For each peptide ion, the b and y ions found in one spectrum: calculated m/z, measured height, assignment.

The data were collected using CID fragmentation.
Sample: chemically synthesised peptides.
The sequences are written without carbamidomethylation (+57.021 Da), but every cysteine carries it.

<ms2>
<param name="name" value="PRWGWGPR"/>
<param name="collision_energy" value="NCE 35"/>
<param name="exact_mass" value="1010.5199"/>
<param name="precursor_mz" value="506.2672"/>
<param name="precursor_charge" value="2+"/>
<mass>175.1190 249.1346 254.1611 258.1399 272.1717 329.1932 342.1743 370.6850 379.6903 419.2114 440.2405 457.7408 497.2619 515.2725 572.2939 683.3412 740.3627 758.3733 837.4155 914.4744</mass>
<rel_int>8 21 25 1 6 8 11 3 2 15 7 15 100 8 21 16 30 82 9 1</rel_int>
<annotation>"y1+" "b4++" "b2+" "y4++" "y2+" "y3+" "b5++" "b6++" "y6++" "b7++" "b3+" "y7++" "b4+" "y4+" "y5+" "b5+" "b6+" "y6+" "b7+" "y7+"</annotation>
</ms2>

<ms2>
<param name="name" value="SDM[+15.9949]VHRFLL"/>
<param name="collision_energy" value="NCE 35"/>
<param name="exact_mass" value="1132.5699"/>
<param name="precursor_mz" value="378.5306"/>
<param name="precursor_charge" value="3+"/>
<mass>132.1019 203.0663 245.1860 293.6181 343.2108 350.1017 371.6687 392.7451 445.2029 449.1701 466.2628 501.7449 523.7762 548.3555 586.2290 685.4144 742.3301 784.4828 889.3985</mass>
<rel_int>13 12 3 3 6 4 4 11 22 3 100 60 90 6 1 3 1 1 1</rel_int>
<annotation>"y1+" "b2+" "y2+" "b5++" "y5++" "b3+" "b6++" "y6++" "b7++" "b4+" "y7++" "b8++" "y8++" "y4+" "b5+" "y5+" "b6+" "y6+" "b7+"</annotation>
</ms2>

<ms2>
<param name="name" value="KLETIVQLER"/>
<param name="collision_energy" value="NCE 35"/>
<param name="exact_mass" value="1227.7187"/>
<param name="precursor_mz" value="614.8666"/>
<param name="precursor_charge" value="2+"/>
<mass>175.1190 242.1863 304.1616 322.6899 342.7182 371.2289 379.2320 417.2456 463.2895 472.2766 494.2771 545.3042 585.3607 644.3726 684.4291 757.4567 812.4876 858.5043 925.5717 987.5469 1054.6143 1100.6310</mass>
<rel_int>2 7 5 1 1 9 1 10 1 5 1 25 19 74 9 30 5 63 5 100 9 69</rel_int>
<annotation>"y1+" "b2+" "y2+" "y5++" "b6++" "b3+" "y6++" "y3+" "b8++" "b4+" "y8++" "y4+" "b5+" "y5+" "b6+" "y6+" "b7+" "y7+" "b8+" "y8+" "b9+" "y9+"</annotation>
</ms2>

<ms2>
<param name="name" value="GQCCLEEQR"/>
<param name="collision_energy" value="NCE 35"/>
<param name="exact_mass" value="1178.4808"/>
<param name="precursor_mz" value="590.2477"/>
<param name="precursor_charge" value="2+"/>
<mass>175.1190 186.0873 303.1775 346.1180 432.2201 497.7077 506.1486 561.2627 619.2327 674.3468 748.2753 834.3774 877.3179 994.4081 1005.3765</mass>
<rel_int>3 6 16 14 40 100 5 42 15 17 19 37 12 61 13</rel_int>
<annotation>"y1+" "b2+" "y2+" "b3+" "y3+" "y7++" "b4+" "y4+" "b5+" "y5+" "b6+" "y6+" "b7+" "y7+" "b8+"</annotation>
</ms2>

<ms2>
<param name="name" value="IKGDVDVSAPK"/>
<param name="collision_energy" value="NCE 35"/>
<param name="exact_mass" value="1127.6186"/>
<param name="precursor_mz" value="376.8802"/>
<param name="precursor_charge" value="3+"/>
<mass>147.1128 158.1050 201.6210 207.6210 242.1863 244.1656 251.1552 257.1552 299.2078 308.6687 314.6687 315.2027 358.2029 364.2029 402.2347 407.7189 414.2347 443.2375 444.2271 491.7638 501.3031 508.2746 513.3031 616.3301 628.3301 715.3985 727.3985 814.4305 885.4677 887.4469</mass>
<rel_int>1 1 8 1 3 7 19 3 1 8 63 63 1 40 100 9 3 1 2 1 20 5 8 5 39 2 5 1 1 1</rel_int>
<annotation>"y1+" "y3++" "y4++" "b4++" "b2+" "y2+" "y5++" "b5++" "b3+" "y6++" "b6++" "y3+" "y7++" "b7++" "y4+" "b8++" "b4+" "b9++" "y9++" "b10++" "y5+" "y10++" "b5+" "y6+" "b6+" "y7+" "b7+" "b8+" "b9+" "y9+"</annotation>
</ms2>

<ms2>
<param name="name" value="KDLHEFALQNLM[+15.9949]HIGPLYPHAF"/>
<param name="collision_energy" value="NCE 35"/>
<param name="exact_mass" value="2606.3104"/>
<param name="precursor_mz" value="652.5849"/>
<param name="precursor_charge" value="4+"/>
<mass>208.4431 236.1212 237.1234 244.1292 247.6397 281.1450 312.1610 317.6528 357.2133 361.5258 374.1823 374.1949 384.5381 385.6952 399.5401 421.2138 422.7213 433.5499 437.2348 451.2320 471.2350 471.2445 477.7558 486.2466 494.2722 507.7740 509.2589 531.9329 541.7851 551.9451 569.6276 576.3035 588.6348 589.6398 598.8066 613.3188 620.9857 623.3148 634.2984 655.3486 658.6804 662.3416 705.3558 706.3632 713.0348 728.8663 745.3857 747.3824 763.3846 770.3832 788.7368 791.0720 814.7511 827.4139 841.4203 844.4352 853.9378 882.4485 883.9560 901.4567 919.4745 930.9749 954.5043 987.5169 993.0087 1014.5407 1057.5300 1082.5629 1117.5750 1151.5996 1196.6058 1221.6230 1298.6350 1309.6899 1456.7253</mass>
<rel_int>1 1 4 2 2 1 6 1 3 2 9 9 4 10 3 38 22 2 2 4 32 32 62 8 16 13 6 25 49 13 24 11 34 40 30 12 8 18 42 2 4 3 2 29 17 7 7 9 100 12 16 26 62 82 23 21 12 28 20 51 28 2 12 13 4 5 3 3 1 2 1 1 1 1 1</rel_int>
<annotation>"b5+++" "y4++" "y2+" "b2+" "b4++" "b7+++" "b5++" "y5++" "b3+" "b9+++" "y3+" "y6++" "y10+++" "b6++" "b10+++" "b7++" "y7++" "y11+++" "b11+++" "y8++" "y4+" "y12+++" "b8++" "b12+++" "b4+" "y9++" "y13+++" "b13+++" "b9++" "y14+++" "b14+++" "y10++" "b15+++" "y15+++" "b10++" "y16+++" "b16+++" "b5+" "y5+" "b11++" "b17+++" "y17+++" "y18+++" "y12++" "b18+++" "b12++" "b19+++" "y6+" "y13++" "b6+" "y20+++" "b20+++" "b21+++" "y14++" "b7+" "y7+" "b14++" "b15++" "y15++" "y8+" "y16++" "b16++" "b8+" "b17++" "y17++" "y9+" "y18++" "b9+" "b19++" "y10+" "b10+" "b21++" "y11+" "b11+" "b12+"</annotation>
</ms2>

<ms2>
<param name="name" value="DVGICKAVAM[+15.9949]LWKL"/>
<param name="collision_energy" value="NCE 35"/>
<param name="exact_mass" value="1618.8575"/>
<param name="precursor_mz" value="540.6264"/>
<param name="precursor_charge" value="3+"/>
<mass>215.1026 260.1969 272.1241 280.1837 337.1705 353.7014 372.6891 385.2082 389.2200 422.2233 438.7542 446.2762 457.7419 474.2728 531.2595 545.2388 559.3602 587.8016 618.3356 673.3338 674.8776 680.8412 703.3884 706.3956 744.8887 777.4327 843.4393 876.5012 914.4764 947.5383 1061.5118 1075.6333 1174.5958 1360.6752</mass>
<rel_int>8 3 3 1 1 1 1 4 3 2 1 4 1 1 8 1 2 3 26 1 4 18 100 3 31 3 2 1 1 1 1 1 1 1</rel_int>
<annotation>"b2+" "y2+" "b3+" "y4++" "b6++" "y5++" "b7++" "b4+" "y6++" "b8++" "y7++" "y3+" "b9++" "y8++" "b10++" "b5+" "y4+" "b11++" "y10++" "b6+" "y11++" "b12++" "y12++" "y5+" "b13++" "y6+" "b8+" "y7+" "b9+" "y8+" "b10+" "y9+" "b11+" "b12+"</annotation>
</ms2>

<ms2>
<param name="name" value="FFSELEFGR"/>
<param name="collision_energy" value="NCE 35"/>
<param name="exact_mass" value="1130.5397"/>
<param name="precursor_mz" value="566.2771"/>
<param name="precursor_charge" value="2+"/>
<mass>175.1190 232.1404 295.1441 311.1714 375.6927 379.2088 382.1761 419.2087 508.2514 511.2187 621.3355 624.3028 750.3781 753.3454 837.4101 900.4138 957.4352 984.4785</mass>
<rel_int>1 4 26 1 1 14 6 2 24 6 19 8 10 7 100 4 1 3</rel_int>
<annotation>"y1+" "y2+" "b2+" "y5++" "y6++" "y3+" "b3+" "y7++" "y4+" "b4+" "y5+" "b5+" "y6+" "b6+" "y7+" "b7+" "b8+" "y8+"</annotation>
</ms2>

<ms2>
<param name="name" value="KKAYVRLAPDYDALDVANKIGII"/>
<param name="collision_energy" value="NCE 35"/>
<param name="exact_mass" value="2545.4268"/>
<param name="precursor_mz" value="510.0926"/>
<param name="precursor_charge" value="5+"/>
<mass>164.4374 164.6208 197.4602 245.1860 246.1525 249.4939 257.1972 272.1969 287.1886 302.2074 310.8676 328.2343 329.2183 343.2186 364.7369 381.5609 414.2711 415.2915 435.9153 465.7978 471.7846 491.2976 514.3242 528.3266 535.6313 543.3865 563.8452 571.8376 590.3661 621.3586 630.6755 653.3693 657.4294 668.6898 686.0527 710.8828 711.3881 728.4665 740.4072 746.4014 746.4672 760.4037 764.0862 802.9434 805.7847 806.7845 827.5349 844.4487 859.5512 860.4568 900.9907 909.9911 930.5883 942.5618 945.5096 1002.5311 1028.5754 1055.6459 1066.5786 1142.6681 1145.6257</mass>
<rel_int>1 1 1 4 1 1 1 1 1 3 1 1 6 1 30 5 15 23 7 10 6 3 2 10 19 10 6 23 1 3 9 13 100 3 2 53 53 55 2 56 56 1 4 7 1 1 4 1 1 69 1 2 1 3 1 1 1 1 1 1 1</rel_int>
<annotation>"b4+++" "b3++" "b5+++" "y2+" "b4++" "b6+++" "b2+" "y5++" "b7+++" "y3+" "b8+++" "b3+" "y6++" "b9+++" "y7++" "b10+++" "y8++" "y4+" "b11+++" "b8++" "y9++" "b4+" "b9++" "y10++" "b14+++" "y5+" "y11++" "b10++" "b5+" "y12++" "b17+++" "b11++" "y6+" "b18+++" "y19+++" "b12++" "b19+++" "y7+" "y20+++" "b13++" "b6+" "y14++" "y21+++" "b14++" "b22+++" "y22+++" "y8+" "y16++" "b7+" "b15++" "y17++" "b16++" "b8+" "y9+" "b17++" "b18++" "y19++" "y10+" "b19++" "b10+" "y21++"</annotation>
</ms2>

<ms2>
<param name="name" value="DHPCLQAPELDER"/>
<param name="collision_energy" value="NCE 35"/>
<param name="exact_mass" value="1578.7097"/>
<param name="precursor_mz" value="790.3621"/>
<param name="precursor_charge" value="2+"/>
<mass>253.0931 304.1616 350.1459 376.1632 379.6876 415.2061 419.1885 460.2082 479.2354 510.1765 532.2725 535.7775 615.7928 623.2606 638.7850 661.3151 664.3192 732.8486 751.3192 758.3679 822.3563 829.4050 919.4091 957.4636 1048.4517 1070.5476 1161.5358 1230.5784 1276.5626 1327.6311</mass>
<rel_int>15 19 1 1 1 1 2 1 1 2 6 1 1 6 1 1 100 19 16 37 15 26 1 15 4 13 3 6 24 76</rel_int>
<annotation>"b2+" "y2+" "b3+" "b6++" "y6++" "y7++" "y3+" "b8++" "y8++" "b4+" "y4+" "y9++" "y10++" "b5+" "b11++" "y5+" "y11++" "y12++" "b6+" "y6+" "b7+" "y7+" "b8+" "y8+" "b9+" "y9+" "b10+" "y10+" "b11+" "y11+"</annotation>
</ms2>